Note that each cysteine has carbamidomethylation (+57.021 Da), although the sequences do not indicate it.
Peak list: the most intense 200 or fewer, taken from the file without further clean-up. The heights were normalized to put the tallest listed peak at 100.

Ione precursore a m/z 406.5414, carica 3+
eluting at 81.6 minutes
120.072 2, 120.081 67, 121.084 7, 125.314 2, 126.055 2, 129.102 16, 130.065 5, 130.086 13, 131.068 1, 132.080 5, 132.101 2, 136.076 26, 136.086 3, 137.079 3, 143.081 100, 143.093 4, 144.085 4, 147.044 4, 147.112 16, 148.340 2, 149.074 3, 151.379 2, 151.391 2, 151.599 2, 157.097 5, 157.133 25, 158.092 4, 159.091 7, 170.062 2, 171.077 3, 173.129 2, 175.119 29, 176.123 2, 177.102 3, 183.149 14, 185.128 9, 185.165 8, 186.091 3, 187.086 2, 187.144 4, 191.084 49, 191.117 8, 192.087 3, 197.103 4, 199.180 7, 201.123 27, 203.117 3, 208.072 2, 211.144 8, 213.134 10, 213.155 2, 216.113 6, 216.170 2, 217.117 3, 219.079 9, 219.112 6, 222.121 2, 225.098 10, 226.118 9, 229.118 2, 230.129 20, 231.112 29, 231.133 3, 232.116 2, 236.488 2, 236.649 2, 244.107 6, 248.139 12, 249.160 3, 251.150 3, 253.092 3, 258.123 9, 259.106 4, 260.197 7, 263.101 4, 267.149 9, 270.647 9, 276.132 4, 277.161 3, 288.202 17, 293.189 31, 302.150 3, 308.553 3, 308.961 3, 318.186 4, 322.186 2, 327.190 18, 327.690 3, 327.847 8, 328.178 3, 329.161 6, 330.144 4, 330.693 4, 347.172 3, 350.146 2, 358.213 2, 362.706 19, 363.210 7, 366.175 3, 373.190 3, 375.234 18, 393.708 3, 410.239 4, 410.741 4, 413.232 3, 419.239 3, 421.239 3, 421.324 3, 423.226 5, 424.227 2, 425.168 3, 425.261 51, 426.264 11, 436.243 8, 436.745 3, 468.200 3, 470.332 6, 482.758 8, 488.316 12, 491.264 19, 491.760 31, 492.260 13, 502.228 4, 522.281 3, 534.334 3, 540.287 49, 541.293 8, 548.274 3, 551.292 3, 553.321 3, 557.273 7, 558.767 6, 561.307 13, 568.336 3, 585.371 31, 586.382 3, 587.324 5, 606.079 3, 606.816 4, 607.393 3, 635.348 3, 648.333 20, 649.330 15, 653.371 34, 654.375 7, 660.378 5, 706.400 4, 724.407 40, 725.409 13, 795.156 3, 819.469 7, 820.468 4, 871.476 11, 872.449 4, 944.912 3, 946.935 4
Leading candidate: SMQFALDHLR
Est. probability: 99%
PTMs: none
Formula: C53H84N16O15S
Calculated monoisotopic mass: 1216.6023 Da
Share of listed intensity explained: 48%
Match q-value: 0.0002
Measured neutral mass: 1216.602 Da
Order not shown by the fragments: S1-M2
Fragment matches:
- 175.119: y1
- 288.202: y2
- 425.261: y3
- 213.134: y3++
- 540.287: y4
- 270.647: y4++
- 653.371: y5
- 327.190: y5++
- 724.407: y6
- 362.706: y6++
- 871.476: y7
- 436.243: y7++
- 219.079: b2
- 158.092: y1-NH3
- 522.281: y4-H2O
- 318.186: y5-H2O++
- 706.400: y6-H2O
- 491.264: y8-H2O++
- 491.760: y8-NH3++
- 557.273: y9-NH3++
- 191.084: a2
- 157.133: int AL-CO
- 185.128: int AL
- 191.117: int FA-CO
- 201.123: int LD-CO
- 219.112: int FA
- 225.098: int DH-CO
- 229.118: int LD
- 248.139: int QF-CO
- 251.150: int HL
- 253.092: int DH
- 276.132: int QF
- 347.172: int QFA
- 366.175: int LDH
- 120.081: imm F
- 121.084: imm F isotope
- 176.123: y1 isotope
- 192.087: a2 isotope
- 327.690: y5++ isotope
- 363.210: y6++ isotope
- 426.264: y3 isotope
- 436.745: y7++ isotope
- 492.260: y8-NH3++ isotope
- 541.293: y4 isotope
- 654.375: y5 isotope
- 725.409: y6 isotope

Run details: Digestion enzyme: trypsin. Mass spectrometer: Q Exactive. Fragmentation method: HCD.